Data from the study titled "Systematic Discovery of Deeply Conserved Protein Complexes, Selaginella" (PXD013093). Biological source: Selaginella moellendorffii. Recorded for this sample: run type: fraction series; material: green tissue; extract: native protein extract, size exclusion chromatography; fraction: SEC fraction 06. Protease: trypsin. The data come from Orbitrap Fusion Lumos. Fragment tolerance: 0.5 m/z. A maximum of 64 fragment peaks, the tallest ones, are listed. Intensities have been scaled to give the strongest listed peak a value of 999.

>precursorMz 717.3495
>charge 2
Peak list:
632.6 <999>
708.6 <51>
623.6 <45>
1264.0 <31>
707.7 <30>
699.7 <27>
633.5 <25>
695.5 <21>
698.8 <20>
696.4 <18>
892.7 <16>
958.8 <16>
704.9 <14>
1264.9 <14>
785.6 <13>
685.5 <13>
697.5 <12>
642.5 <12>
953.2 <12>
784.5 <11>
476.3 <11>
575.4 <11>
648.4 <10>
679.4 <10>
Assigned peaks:
| m/z | ion |
|---|---|
| 575.4 | y(5) |
| 1264.0 | y(11) |
| 632.6 | y(11)^2+ |
| 623.6 | y(11)-H2O^2+ |
| 708.6 | prec-H2O^2+ |
| 1264.9 | y(11) M+1 |
Sequences that fit:
#1 AVPTDFEVVDGER (confidence 0.90)
PTMs: none; Chemical formula: C62H96N16O23; Mass error: +0.7 ppm; Matched intensity: 80%; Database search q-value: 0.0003; Order taken from the database: A1-V2, P3-V8, V9-R13